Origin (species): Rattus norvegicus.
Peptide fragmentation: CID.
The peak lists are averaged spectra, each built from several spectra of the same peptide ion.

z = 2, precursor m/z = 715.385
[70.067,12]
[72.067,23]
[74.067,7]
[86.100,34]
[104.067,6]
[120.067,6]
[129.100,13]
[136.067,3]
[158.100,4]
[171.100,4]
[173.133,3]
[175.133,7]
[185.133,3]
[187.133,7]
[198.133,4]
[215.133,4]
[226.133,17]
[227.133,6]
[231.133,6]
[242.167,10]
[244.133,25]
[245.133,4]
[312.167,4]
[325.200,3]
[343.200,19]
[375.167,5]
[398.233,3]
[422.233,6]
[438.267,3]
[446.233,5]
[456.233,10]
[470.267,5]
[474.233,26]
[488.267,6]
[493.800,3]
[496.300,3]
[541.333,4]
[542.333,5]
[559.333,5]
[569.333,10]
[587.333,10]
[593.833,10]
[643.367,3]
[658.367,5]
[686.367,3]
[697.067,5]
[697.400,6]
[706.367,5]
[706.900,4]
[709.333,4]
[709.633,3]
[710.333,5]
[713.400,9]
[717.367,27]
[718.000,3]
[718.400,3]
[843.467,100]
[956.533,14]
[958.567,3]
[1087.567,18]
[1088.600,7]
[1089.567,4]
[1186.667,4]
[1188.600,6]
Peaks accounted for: y7 at 843.467, imm. L/I at 86.100, b5 at 474.233, b3 at 244.133, b4 at 343.200, y9 at 1087.567, y8 at 956.533, imm. P at 70.067, b6-H2O at 569.333, b5-H2O at 456.233, b6 at 587.333, y10++ at 593.833, y7++ at 422.233, parent-H2O++ at 706.367, y8-NH3++ at 470.267, a6 at 559.333, y2 at 312.167, parent-NH3++ at 706.900, y10 at 1186.667, y1-NH3 at 158.100, MI internal at 245.133, b4-H2O at 325.200, y11++ at 643.367, y4 at 496.300, AL internal at 185.133
Best match: GSVVMIPSYALHR
Assignment confidence: 99%
Formula: C64H104N18O17S | Calculated mass: 1428.7548 Da | Cleavages seen: 7 of 12 | Taxon: Rattus norvegicus